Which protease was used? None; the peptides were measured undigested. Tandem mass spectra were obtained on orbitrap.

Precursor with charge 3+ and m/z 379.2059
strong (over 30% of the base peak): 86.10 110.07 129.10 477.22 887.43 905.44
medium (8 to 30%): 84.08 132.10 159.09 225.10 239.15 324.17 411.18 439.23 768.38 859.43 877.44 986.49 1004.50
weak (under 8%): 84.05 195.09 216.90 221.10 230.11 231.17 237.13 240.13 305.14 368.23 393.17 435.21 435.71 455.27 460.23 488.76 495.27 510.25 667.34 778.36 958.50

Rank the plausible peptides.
{"HTQKWSHVL": "99%"}

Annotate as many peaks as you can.
imm. Q-NH3 (84.05); imm. K-NH3 (84.08); imm. L/I (86.10); imm. H (110.07); y1 (132.10); imm. W (159.09); b2-H2O (221.10); internal-SH (225.10); internal-TQ (230.11); y2 (231.17); internal-HV (237.13); internal-SHV (324.17); y3 (368.23); internal-WSH-H2O (393.17); internal-WSH (411.18); y4 (455.27); b4 (495.27); internal-WSHV (510.25); b6 (768.38); a7 (877.44); b7-H2O (887.43); b7 (905.44); b8-H2O (986.49); b8 (1004.50)

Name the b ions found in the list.
b4, b6, b7 and b8.

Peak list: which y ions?
y1, y2, y3 and y4.